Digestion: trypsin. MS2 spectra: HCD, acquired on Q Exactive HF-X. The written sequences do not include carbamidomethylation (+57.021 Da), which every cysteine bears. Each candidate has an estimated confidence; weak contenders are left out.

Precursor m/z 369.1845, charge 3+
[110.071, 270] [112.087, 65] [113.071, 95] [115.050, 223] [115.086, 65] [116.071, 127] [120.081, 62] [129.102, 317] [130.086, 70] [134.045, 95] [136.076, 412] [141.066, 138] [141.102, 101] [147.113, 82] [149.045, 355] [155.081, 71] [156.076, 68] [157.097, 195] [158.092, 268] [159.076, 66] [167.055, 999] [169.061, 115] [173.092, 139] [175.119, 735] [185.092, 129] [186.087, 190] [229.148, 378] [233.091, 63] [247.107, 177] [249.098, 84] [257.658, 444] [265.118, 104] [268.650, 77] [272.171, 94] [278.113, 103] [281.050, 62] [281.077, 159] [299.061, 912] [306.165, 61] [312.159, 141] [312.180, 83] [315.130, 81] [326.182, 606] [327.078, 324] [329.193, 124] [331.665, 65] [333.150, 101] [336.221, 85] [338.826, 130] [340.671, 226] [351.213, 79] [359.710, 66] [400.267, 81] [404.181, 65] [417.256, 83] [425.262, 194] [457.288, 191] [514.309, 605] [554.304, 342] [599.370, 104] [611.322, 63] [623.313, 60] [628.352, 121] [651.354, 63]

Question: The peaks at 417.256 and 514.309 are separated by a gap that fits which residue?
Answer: The gap is 97.053, which matches proline (P), residue mass 97.053.

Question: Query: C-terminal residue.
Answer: That is arginine (R).

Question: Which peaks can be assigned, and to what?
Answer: 175.119 y_1, 417.256 y_2, 514.309 y_3, 257.658 y_3++, 628.352 y_4, 186.087 b_2, 315.130 b_3, 611.322 y_4-NH3, 306.165 y_4-NH3++, 169.061 b_2-NH3, 158.092 a_2, 112.087 imm(R-NH3), 136.076 imm(Y)

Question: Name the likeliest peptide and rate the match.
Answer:
1. NAEYNPK[GG]R (confidence 0.99)

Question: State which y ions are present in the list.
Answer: y1, y2, y3 and y4.